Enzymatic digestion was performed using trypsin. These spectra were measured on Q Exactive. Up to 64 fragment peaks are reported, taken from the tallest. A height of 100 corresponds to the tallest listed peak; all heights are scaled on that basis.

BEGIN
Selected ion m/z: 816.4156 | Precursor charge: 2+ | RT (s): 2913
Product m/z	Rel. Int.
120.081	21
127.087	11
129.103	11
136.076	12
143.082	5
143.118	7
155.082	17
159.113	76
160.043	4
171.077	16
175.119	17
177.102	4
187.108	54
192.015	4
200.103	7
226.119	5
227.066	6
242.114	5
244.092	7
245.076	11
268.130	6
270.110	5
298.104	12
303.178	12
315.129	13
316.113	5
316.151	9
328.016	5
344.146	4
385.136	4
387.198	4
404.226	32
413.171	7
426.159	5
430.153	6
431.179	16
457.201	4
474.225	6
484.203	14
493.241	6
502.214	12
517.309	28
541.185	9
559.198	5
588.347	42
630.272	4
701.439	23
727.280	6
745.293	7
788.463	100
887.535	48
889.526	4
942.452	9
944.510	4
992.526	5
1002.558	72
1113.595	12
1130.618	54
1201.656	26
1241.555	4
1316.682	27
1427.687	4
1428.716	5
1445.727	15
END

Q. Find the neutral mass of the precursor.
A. By the relation M = (m/z − 1.00728) × 2, M is 1630.817 Da.

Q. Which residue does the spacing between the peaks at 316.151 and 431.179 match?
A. Observed 115.028, residue mass 115.027, matched to aspartate (D).

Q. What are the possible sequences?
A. SVEDAQDVSLALTQR
Est. probability: 99%
Lower-ranked matches: none close

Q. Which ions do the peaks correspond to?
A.
- 788.463: y7
- 159.113: a2
- 1002.558: y9
- 1130.618: y10
- 187.108: b2
- 887.535: y8
- 588.347: y5
- 404.226: y3
- 517.309: y4
- 1316.682: y12
- 1201.656: y11
- 175.119: y1
- 431.179: b4
- 1445.727: y13
- 484.203: b5-H2O
- 315.129: DAQ internal
- 298.104: EDA-H2O internal
- 1113.595: y10-NH3
- 502.214: b5
- 303.178: y2
- 245.076: ED internal
- 316.151: b3
- 413.171: b4-H2O
- 200.103: AQ internal
- 244.092: QD internal
- 227.066: ED-H2O internal
- 316.113: EDA internal
- 387.198: y3-NH3
- 630.272: b6
- 344.146: VED internal

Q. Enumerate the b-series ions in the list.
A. b2, b3, b4, b5 and b6.

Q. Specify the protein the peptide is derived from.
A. Collagen alpha-3(VI) chain (COL6A3, P12111), residues 1755 to 1769.

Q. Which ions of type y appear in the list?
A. y1, y2, y3, y4, y5, y7, y8, y9, y10, y11, y12 and y13.